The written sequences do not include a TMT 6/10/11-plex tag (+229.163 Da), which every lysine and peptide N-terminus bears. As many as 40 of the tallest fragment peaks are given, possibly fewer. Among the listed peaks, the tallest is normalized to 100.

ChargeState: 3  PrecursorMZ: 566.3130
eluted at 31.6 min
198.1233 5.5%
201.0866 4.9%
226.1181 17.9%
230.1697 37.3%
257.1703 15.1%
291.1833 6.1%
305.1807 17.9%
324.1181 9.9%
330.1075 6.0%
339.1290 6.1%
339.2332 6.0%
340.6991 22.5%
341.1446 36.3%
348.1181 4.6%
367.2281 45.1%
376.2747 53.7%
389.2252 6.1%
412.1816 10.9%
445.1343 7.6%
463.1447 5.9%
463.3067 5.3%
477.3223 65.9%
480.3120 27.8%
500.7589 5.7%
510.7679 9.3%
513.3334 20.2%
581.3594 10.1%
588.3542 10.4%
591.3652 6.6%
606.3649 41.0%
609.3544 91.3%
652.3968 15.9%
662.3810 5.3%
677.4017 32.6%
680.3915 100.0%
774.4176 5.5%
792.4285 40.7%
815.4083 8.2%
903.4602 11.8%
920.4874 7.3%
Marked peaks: b4 at 680.3915 | b3 at 609.3544 | y2 at 477.3223 | y1 at 376.2747 | b1 at 367.2281 | y3 at 606.3649 | y5 at 792.4285 | whole tag at 230.1697 | int(PQD) at 341.1446 | y4 at 677.4017 | b2 at 480.3120 | b4(2+) at 340.6991 | int(PQ) at 226.1181 | b3(2+) at 305.1807 | a4 at 652.3968 | y6-NH3 at 903.4602 | int(APQD) at 412.1816 | y3-H2O at 588.3542 | a3 at 581.3594 | b7(2+) at 510.7679 | y6 at 920.4874 | b5(2+) at 389.2252 | a1 at 339.2332 | y7-NH3(2+) at 500.7589 | y5-H2O at 774.4176 | int(PQ-CO) at 198.1233 | b4-H2O at 662.3810 | int(EA) at 201.0866
Putative peptide: HLEAPQDAETK, probability 0.99
Modifications: only the fixed ones
Calculated mass: 1695.9197 Da
Precursor mass error: -1.5 ppm
Bond coverage: 10 of 10
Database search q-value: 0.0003
Protein match: Inositol oxygenase (Miox, Q9VTU9)
Observed mass: 1695.917 Da
Residues the ladder does not order: none

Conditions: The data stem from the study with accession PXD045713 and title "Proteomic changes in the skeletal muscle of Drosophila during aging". This one is from Drosophila melanogaster. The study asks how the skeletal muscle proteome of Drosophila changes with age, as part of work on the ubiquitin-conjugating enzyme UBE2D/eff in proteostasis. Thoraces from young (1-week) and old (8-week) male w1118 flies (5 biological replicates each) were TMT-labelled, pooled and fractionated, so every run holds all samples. The sample: run type: fraction series; strain: w1118; material: thorax (skeletal muscle), male; mixed conditions: age 1 week and 8 weeks; fraction: 4. Protein digestion was performed with trypsin. MS instrument: Orbitrap Fusion | fragmentation: HCD.